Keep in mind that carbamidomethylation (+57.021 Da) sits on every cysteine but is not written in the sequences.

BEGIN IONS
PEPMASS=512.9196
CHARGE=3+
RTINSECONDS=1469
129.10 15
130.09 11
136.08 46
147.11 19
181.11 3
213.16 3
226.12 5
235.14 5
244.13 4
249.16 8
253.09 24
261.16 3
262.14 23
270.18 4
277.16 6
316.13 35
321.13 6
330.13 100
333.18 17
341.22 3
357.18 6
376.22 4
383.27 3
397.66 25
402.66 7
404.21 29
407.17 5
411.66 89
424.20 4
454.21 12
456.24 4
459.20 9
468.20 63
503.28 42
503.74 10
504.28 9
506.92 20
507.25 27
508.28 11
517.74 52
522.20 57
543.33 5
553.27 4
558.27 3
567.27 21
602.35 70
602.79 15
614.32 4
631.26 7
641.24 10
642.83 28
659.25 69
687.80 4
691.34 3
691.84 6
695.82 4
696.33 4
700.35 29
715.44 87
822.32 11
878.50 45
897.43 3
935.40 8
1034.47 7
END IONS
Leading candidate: HDGPDHYLVVAADK
ID confidence: 99%
Alternatives: n/a
PTMs: none; Formula: C68H101N19O22; Mass error: +0.1 ppm; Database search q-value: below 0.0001; Neutral mass: 1535.737 Da; Stretches of unproven order: none
Matched peaks:
129.10 → y1-H2O
130.09 → y1-NH3
136.08 → Y immonium
147.11 → y1
213.16 → LV internal
244.13 → y2-H2O
249.16 → YL-CO internal
253.09 → b2
262.14 → y2
270.18 → VVA internal
277.16 → YL internal
321.13 → b6-H2O 2+
330.13 → b6 2+
333.18 → y3
341.22 → VVAA internal
357.18 → VAAD internal
376.22 → YLV internal
402.66 → b7-H2O 2+
404.21 → y4
407.17 → b4
411.66 → b7 2+
459.20 → b8-H2O 2+
468.20 → b8 2+
503.28 → y5
506.92 → precursor-H2O 3+
507.25 → precursor-H2O 3+ isotope
508.28 → y9 2+
517.74 → b9 2+
522.20 → b5
558.27 → b10-H2O 2+
567.27 → b10 2+
602.35 → y6
602.79 → b11 2+
614.32 → y11 2+
631.26 → a6
641.24 → b6-H2O
642.83 → y12 2+
659.25 → b6
691.34 → y13-H2O 2+
695.82 → b13 2+
696.33 → b13 2+ isotope
700.35 → y13 2+
715.44 → y7
822.32 → b7
878.50 → y8
935.40 → b8
1034.47 → b9

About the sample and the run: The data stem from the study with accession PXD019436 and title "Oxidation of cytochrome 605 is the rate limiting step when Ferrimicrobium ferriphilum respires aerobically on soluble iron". The sample originates from Ferrimicrobium acidiphilum DSM 19497. Conditions of this sample: strain: DSM 19497; material: cells. The protein sample was treated with trypsin for digestion. Instrument: Orbitrap Fusion; fragmentation: HCD.